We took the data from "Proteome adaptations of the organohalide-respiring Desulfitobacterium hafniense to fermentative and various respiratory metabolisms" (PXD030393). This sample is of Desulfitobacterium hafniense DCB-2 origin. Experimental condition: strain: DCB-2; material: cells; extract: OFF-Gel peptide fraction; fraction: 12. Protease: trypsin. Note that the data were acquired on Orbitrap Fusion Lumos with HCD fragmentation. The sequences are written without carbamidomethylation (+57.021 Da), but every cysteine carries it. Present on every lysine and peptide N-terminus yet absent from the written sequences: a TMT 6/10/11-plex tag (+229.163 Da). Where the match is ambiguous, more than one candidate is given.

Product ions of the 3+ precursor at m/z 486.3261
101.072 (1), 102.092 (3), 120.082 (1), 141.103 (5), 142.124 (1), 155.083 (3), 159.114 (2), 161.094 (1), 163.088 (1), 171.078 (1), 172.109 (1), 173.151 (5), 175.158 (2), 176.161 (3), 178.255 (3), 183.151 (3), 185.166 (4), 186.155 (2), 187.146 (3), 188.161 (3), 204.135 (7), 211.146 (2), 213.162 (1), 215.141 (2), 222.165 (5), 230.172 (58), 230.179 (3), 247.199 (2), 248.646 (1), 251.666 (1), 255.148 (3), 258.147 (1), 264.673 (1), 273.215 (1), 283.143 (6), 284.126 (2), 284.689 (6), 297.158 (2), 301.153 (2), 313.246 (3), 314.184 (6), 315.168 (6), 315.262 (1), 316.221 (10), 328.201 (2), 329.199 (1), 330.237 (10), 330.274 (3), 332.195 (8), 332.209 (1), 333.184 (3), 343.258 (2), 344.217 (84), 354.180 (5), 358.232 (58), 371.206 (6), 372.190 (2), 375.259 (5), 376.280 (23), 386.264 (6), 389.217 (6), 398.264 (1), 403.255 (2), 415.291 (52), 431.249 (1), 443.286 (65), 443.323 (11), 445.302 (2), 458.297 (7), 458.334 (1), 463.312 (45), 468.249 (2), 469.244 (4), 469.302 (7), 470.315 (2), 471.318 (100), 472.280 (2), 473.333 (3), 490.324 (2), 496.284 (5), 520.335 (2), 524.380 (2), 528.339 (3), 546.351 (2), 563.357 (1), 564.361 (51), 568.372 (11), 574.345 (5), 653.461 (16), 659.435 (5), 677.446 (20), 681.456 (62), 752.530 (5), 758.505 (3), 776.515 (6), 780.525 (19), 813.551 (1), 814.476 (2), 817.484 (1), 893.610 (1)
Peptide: QIPIVLTSK, 99%
Chemical formula: C62[13C]8H123N13[15N]2O17; Calculated monoisotopic mass: 1455.9430 Da; Precursor mass error: +9.2 ppm; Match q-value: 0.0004; Protein: N-acetylmuramoyl-L-alanine amidase (Dhaf_2674, B8FW88); Residues: 178-186; Order taken from the database: none
Annotation:
* 376.28 = y1
* 463.31 = y2
* 564.36 = y3
* 677.45 = y4
* 776.52 = y5
* 445.30 = y6 2+
* 358.23 = b1
* 471.32 = b2
* 568.37 = b3
* 681.46 = b4
* 780.53 = b5
* 893.61 = b6
* 546.35 = y3-H2O
* 659.44 = y4-H2O
* 758.51 = y5-H2O
* 330.24 = a1
* 443.32 = a2
* 653.46 = a4
* 752.53 = a5
* 183.15 = internal-IP-CO
* 185.17 = internal-IV-CO
* 187.15 = internal-LT-CO
* 211.15 = internal-IP
* 213.16 = internal-IV
* 215.14 = internal-LT
* 101.07 = imm. Q
* 230.17 = cleaved tag